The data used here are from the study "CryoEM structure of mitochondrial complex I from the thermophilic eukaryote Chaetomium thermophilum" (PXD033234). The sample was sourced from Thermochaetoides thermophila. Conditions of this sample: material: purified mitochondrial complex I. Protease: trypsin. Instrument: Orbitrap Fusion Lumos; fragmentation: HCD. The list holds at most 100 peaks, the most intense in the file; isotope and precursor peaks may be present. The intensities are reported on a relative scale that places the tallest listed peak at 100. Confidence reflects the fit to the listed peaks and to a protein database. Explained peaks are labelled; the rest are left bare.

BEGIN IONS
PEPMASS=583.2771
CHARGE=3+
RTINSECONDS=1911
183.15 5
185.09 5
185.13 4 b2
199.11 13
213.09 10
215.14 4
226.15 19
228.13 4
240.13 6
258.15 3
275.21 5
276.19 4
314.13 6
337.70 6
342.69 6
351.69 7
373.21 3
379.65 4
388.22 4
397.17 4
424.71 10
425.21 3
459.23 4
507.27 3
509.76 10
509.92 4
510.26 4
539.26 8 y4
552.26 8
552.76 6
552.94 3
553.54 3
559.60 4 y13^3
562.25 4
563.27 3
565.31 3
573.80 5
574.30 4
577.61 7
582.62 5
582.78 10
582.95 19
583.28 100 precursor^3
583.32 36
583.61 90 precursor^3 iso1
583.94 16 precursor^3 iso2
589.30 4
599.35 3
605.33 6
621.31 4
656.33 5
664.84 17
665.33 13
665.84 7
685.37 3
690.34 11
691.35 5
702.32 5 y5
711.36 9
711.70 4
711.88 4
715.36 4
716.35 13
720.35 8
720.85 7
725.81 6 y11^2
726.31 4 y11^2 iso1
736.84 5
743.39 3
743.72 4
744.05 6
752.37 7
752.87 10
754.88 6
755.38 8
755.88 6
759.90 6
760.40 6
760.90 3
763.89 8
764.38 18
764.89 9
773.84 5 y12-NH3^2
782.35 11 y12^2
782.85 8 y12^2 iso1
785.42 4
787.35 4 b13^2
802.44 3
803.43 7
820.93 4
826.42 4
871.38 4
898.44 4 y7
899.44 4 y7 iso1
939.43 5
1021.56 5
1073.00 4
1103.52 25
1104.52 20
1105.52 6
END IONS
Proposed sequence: AILC(cam)RPDPVYYSNR, carrying an aluminium ion in place of three protons (+23.958 Da) at an undetermined site (0.40)
Measured neutral mass: 1746.809 Da